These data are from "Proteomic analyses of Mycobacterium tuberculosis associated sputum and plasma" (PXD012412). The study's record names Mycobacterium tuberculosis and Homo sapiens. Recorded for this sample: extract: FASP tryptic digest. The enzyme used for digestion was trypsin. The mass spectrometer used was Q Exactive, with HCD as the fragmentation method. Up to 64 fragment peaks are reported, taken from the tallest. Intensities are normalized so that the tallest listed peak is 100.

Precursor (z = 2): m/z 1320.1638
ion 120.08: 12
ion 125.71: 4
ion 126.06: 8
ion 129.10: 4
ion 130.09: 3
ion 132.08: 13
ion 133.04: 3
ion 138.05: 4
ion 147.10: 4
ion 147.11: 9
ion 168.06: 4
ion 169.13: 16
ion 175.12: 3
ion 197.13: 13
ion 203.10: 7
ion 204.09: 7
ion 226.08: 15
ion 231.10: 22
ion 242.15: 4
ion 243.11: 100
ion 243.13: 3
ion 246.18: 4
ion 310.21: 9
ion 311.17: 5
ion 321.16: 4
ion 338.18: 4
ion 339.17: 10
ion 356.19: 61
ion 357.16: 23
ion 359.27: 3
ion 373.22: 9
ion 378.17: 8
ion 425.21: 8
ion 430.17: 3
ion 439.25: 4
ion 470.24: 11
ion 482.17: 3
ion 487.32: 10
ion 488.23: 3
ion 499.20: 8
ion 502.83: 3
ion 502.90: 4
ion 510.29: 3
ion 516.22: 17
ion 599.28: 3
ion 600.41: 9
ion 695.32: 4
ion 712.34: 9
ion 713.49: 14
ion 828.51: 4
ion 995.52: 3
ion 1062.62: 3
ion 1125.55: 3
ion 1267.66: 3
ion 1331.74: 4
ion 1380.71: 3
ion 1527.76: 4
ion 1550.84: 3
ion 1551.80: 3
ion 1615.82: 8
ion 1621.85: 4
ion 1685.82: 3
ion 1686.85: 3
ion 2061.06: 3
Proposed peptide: NQLC(+57.02)PVIEASFNGM(+15.99)YADLLQLVK
Estimated confidence: near certain, 99%
Precursor mass error: -0.2 ppm
Intensity explained: 72%
Source protein: BPI fold-containing family B member 1 (BPIFB1, Q8TDL5)
Annotated peaks: {"120.08": "F immonium", "129.10": "y1-18", "130.09": "y1-17", "133.04": "C(cam) immonium", "147.11": "y1", "169.13": "PV-28 internal", "197.13": "PV internal", "226.08": "b2-17", "242.15": "QL internal", "243.11": "b2", "243.13": "IE internal", "246.18": "y2", "310.21": "PVI internal", "338.18": "b3-18", "339.17": "b3-17", "356.19": "b3", "357.16": "C(+57.02)PV internal", "359.27": "y3", "439.25": "PVIE internal", "470.24": "LC(+57.02)PV internal", "482.17": "NGM(+15.99)Y internal", "487.32": "y4", "488.23": "a4", "499.20": "b4-17", "510.29": "PVIEA internal", "516.22": "b4", "600.41": "y5", "695.32": "b6-17", "712.34": "b6", "713.49": "y6", "828.51": "y7", "1062.62": "y9", "1380.71": "y12", "1527.76": "y13", "1621.85": "y15-64"}